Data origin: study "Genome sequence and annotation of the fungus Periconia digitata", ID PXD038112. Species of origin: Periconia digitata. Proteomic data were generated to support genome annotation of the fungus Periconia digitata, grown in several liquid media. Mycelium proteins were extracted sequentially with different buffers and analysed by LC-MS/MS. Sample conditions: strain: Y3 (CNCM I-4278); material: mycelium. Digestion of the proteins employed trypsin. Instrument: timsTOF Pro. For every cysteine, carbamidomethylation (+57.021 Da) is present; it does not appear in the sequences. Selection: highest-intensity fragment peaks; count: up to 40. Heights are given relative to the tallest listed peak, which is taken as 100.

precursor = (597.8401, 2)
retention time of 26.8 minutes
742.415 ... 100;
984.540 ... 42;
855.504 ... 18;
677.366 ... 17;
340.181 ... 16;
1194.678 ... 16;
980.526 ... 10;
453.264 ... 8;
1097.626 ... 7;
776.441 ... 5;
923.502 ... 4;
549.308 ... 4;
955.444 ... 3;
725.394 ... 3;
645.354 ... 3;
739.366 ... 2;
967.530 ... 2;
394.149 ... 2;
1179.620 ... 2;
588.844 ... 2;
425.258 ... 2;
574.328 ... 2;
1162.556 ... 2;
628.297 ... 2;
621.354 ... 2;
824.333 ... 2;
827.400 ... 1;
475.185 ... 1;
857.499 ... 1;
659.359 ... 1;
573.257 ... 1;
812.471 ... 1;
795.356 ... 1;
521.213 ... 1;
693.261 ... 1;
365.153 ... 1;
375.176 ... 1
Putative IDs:
1. PIEIPANATLR: 99%
Stretches of unproven order: N7-R11
Peak assignments: 340.181 = b3, 453.264 = b4, 549.308 = y10^2+, 574.328 = y5, 588.844 = precursor-H2O^2+, 621.354 = b6, 645.354 = y6, 725.394 = y7-NH3, 742.415 = y7, 855.504 = y8, 967.530 = y9-NH3, 984.540 = y9, 1097.626 = y10, 1194.678 = precursor